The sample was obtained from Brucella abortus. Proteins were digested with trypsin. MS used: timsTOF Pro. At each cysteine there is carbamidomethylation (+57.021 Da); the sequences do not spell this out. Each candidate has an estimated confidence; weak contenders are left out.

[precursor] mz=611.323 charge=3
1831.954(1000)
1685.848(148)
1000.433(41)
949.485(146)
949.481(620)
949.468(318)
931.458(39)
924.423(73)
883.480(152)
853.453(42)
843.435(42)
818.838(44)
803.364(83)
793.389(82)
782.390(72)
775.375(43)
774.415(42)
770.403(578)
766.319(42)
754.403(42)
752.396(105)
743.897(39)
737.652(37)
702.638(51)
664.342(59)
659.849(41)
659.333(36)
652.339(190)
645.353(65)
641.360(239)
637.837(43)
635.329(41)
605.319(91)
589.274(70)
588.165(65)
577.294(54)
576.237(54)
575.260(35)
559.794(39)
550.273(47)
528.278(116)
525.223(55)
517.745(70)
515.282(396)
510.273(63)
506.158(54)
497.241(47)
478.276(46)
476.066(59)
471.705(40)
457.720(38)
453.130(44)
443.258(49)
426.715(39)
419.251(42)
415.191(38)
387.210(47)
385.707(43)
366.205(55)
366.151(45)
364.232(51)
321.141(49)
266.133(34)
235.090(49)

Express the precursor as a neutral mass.
Result 1830.947 Da; calc: (m/z − 1.00728) × 3.

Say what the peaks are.
| m/z | ion |
|---|---|
| 515.282 | y5 |
| 652.339 | y6 |
| 426.715 | y8(2+) |
| 949.468 | y9 |
| 528.278 | b4 |
| 641.360 | b5 |
| 770.403 | b6 |
| 385.707 | b6(2+) |
| 883.480 | b7 |
| 659.333 | b11(2+) |
| 1685.848 | b15 |
| 843.435 | b15(2+) |
| 931.458 | y9-18 |
| 510.273 | b4-18 |
| 752.396 | b6-18 |
| 605.319 | p-18(3+) |
| 1831.954 | p |

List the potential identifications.
ERIEIEIPAEHPAAEK, very strong, 99%

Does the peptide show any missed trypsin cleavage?
The number of missed sites is 1: after R2.